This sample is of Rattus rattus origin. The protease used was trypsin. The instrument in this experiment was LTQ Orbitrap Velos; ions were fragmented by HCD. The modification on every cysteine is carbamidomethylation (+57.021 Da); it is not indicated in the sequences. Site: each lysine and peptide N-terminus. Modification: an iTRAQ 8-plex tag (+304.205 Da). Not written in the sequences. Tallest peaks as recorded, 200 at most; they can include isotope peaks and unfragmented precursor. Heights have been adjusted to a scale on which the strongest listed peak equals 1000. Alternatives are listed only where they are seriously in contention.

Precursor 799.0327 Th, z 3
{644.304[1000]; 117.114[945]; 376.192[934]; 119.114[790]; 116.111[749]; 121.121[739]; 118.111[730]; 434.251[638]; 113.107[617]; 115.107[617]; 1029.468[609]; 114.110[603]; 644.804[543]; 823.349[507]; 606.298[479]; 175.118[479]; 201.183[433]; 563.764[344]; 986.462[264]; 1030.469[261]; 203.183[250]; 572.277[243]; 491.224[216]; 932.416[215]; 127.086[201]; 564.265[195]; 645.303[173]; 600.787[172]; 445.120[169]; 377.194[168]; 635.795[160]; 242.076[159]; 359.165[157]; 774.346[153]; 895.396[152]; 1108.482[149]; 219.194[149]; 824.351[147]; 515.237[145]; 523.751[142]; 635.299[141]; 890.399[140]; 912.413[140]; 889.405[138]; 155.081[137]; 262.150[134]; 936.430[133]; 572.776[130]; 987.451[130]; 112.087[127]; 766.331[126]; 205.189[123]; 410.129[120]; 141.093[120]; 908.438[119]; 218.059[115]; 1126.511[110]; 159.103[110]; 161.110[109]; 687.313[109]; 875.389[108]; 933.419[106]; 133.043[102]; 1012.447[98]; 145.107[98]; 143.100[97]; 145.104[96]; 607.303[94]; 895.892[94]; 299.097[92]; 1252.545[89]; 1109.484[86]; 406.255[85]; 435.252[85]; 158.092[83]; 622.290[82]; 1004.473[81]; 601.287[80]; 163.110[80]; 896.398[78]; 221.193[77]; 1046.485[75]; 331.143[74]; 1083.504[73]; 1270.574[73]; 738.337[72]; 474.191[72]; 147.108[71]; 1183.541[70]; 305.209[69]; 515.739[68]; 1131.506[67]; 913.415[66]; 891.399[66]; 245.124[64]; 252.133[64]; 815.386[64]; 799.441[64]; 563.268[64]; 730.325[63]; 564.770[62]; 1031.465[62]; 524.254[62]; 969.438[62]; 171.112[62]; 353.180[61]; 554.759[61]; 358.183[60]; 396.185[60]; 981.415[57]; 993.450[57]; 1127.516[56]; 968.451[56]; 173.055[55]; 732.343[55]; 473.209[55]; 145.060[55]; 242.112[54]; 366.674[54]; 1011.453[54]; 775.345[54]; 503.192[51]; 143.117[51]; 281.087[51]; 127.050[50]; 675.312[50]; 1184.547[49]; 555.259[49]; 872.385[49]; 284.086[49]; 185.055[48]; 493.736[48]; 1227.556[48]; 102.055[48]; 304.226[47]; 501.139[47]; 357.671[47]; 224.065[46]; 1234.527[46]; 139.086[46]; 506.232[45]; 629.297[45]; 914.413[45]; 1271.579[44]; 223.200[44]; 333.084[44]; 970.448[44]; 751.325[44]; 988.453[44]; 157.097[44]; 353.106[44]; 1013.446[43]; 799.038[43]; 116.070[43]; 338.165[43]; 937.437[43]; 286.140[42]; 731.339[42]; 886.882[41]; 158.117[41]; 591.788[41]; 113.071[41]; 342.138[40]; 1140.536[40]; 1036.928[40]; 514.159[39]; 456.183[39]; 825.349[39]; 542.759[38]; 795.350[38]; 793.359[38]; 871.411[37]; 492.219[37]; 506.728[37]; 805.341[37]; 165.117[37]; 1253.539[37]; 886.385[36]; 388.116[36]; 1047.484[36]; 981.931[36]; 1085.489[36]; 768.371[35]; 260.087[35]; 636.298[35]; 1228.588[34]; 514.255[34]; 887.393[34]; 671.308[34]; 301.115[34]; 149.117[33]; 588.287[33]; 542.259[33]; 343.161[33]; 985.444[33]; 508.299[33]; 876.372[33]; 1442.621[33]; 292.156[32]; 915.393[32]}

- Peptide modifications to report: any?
  No, there is none to report.

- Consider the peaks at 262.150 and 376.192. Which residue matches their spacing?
  Difference 114.042, in line with asparagine (N) (residue mass 114.043).

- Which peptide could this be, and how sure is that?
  {"EGDCGLGDSGPPGTSGRDNSR": 0.99}

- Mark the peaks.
  y1+ +R (175.12) | y2+ +S (262.15) | y3+ +N (376.19) | y4+ +D (491.22) | y7++ +SGR (396.19) | y10+ +PGT (1046.49) | y10++ (523.75) | y11++ +P (572.28) | y12++ +G (600.79) | y13++ +S (644.30) | y15++ +GD (730.33) | y17++ +GL (815.39) | y18++ +C (895.40) | y20++ +GD (981.42) | b1+ +E (434.25) | b3+ +GD (606.30) | b4+ +C (766.33) | b5+ +G (823.35) | b6+ +L (936.43) | b7+ +G (993.45) | b8+ +D (1108.48) | b10+ +SG (1252.55) | y1-NH3+ (158.09) | y2-NH3+ (245.12) | y3-H2O+ (358.18) | y3-NH3+ (359.17) | y4-H2O+ (473.21) | y4-NH3+ (474.19) | y5-H2O+ (629.30) | y6-NH3+ (687.31) | y7-NH3+ (774.35) | y8-NH3+ (875.39) | y9-NH3+ (932.42) | y10-NH3+ (1029.47) | y10-NH3++ (515.24) | y11-NH3+ (1126.51) | y11-H2O++ (563.27) | y11-NH3++ (563.76) | y12-NH3+ (1183.54) | y12-H2O++ (591.79) | y13-NH3+ (1270.57) | y13-H2O++ (635.30) | y13-NH3++ (635.80) | y15-NH3+ (1442.62) | y18-H2O++ (886.39) | b3-H2O+ (588.29) | b5-H2O+ (805.34) | b10-H2O+ (1234.53) | a1+ (406.26) | a4+ (738.34) | a5+ (795.35) | a6+ (908.44) | prec-NH3+++ (793.36) | prec+++ (799.04) | internal SG-H2O (127.05) | internal GP-CO (127.09) | internal GL-CO (143.12) | internal SG (145.06) | internal GP (155.08) | internal GL (171.11) | internal GD (173.06) | internal CG (218.06) | internal GDS-H2O (242.08) | internal SGP (242.11) | internal GPP (252.13) | internal GDS (260.09) | internal LGD (286.14) | internal CGL (331.14) | internal GDC (333.08) | internal GLGD (343.16) | internal PPGT (353.18) | imm(E) (102.06) | imm(R-NH3) (112.09) | imm(C(cam)) (133.04) | tag ion (305.21) | reporter (113.11) | reporter (114.11) | reporter (115.11) | reporter (116.11) | reporter (117.11) | reporter (118.11) | reporter (119.11) | reporter (121.12) | y3+ 13C (377.19) | b1+ 13C (435.25) | y4+ 13C (492.22) | y10-NH3++ 13C (515.74) | y10++ 13C (524.25) | y11-NH3++ 13C (564.27) | y11-NH3++ 13C2 (564.77) | y11++ 13C (572.78) | y12++ 13C (601.29) | b3+ 13C (607.30) | y13-NH3++ 13C (636.30) | y13++ 13C (644.80) | y13++ 13C2 (645.30) | y7-NH3+ 13C (775.35) | b5+ 13C (824.35) | b5+ 13C2 (825.35) | y18-H2O++ 13C (886.88) | y18-H2O++ 13C2 (887.39) | y18++ 13C (895.89) | y18++ 13C2 (896.40) | y9-NH3+ 13C (933.42) | b6+ 13C (937.44) | y20++ 13C (981.93) | y10-NH3+ 13C (1030.47) | y10-NH3+ 13C2 (1031.47) | y10+ 13C (1047.48) | b8+ 13C (1109.48) | y11-NH3+ 13C (1127.52) | y12-NH3+ 13C (1184.55) | b10+ 13C (1253.54) | y13-NH3+ 13C (1271.58)

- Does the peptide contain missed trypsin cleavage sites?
  Yes, 1: after R17.

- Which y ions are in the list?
  y1, y2, y3, y4, y7, y10, y11, y12, y13, y15, y17, y18 and y20.